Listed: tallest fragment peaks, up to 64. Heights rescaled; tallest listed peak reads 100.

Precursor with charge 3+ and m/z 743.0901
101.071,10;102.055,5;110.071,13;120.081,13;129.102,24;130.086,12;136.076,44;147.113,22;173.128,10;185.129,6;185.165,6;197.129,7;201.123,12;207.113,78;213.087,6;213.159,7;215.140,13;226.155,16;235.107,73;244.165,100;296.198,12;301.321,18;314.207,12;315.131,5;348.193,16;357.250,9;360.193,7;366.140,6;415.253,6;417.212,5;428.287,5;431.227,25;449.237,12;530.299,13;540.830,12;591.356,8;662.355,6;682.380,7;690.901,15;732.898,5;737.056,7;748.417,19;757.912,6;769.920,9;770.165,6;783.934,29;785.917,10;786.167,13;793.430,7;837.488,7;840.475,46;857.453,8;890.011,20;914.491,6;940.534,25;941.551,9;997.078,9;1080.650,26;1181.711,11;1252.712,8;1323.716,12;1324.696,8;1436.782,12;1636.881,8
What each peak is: y1 (147.113), y2 (244.165), y3 (357.250), y4 (428.287), y10 (1080.650), y10^2+ (540.830), y11 (1181.711), y11^2+ (591.356), y13^2+ (690.901), y14^2+ (748.417), y15^2+ (783.934), y16^2+ (840.475), y17^2+ (890.011), y18^2+ (940.534), y19^2+ (997.078), b2 (235.107), b3 (348.193), b4 (449.237), y1-18 (129.102), y1-17 (130.086), y2-18 (226.155), b4-18 (431.227), b5-18 (530.299), a2 (207.113), internal TV-28 (173.128), internal LA (185.129), internal VL-28 (185.165), internal LT-18 (197.129), internal TV (201.123), internal VL (213.159), internal LT (215.140), internal LTV-18 (296.198), internal LTV (314.207), internal ADQ (315.131), imm. Q (101.071), imm. Y (136.076)
Sequences that fit:
1. AYLTVLADQATPTNRLAALPK (90%)
Mods: none | Calculated monoisotopic mass: 2226.2372 Da | Intensity explained: 77% | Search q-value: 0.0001 | Protein match: Neurofascin (Nfasc, Q810U3) | Protein's organism: Mus musculus | Measured neutral mass: 2226.248 Da | Residues the ladder does not order: A1-Y2, Q9-A10, P12-A17

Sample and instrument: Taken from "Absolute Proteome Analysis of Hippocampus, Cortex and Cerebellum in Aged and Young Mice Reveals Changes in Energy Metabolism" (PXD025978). Species of origin: Mus musculus. The sample: strain: C57BL/10J; extract: SDS lysate, MED FASP LysC and trypsin digest. enzyme=trypsin. Setup: Q Exactive HF, HCD.